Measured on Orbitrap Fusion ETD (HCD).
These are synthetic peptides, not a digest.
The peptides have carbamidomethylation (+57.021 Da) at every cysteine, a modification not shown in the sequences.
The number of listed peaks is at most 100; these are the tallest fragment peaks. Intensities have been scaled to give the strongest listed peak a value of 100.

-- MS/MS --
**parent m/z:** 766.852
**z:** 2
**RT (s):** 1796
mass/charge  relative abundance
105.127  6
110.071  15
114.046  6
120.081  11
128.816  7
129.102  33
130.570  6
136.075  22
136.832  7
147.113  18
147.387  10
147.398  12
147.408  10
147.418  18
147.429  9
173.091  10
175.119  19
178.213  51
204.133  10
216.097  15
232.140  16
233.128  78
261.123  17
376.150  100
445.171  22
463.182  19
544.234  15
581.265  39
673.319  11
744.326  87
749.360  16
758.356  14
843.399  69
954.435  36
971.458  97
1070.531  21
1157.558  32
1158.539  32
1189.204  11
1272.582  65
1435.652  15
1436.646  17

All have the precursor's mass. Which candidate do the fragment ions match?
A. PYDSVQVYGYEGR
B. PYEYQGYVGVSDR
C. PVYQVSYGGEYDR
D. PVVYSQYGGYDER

Answer: A
How many b and y ions does each candidate match? 13 for A, 4 for B, 2 for C and 2 for D.

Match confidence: 99%
Fragment assignments:
- y1, 175.119
- y2, 232.140
- y5, 581.265
- y6, 744.326
- y7, 843.399
- y8, 971.458
- y9, 1070.531
- y10, 1157.558
- y11, 1272.582
- y12, 1435.652
- b2, 261.123
- b3, 376.150
- b4, 463.182
- y8-NH3, 954.435
- b4-H2O, 445.171
- a2, 233.128
- imm(Y), 136.075
- y12 M+1, 1436.646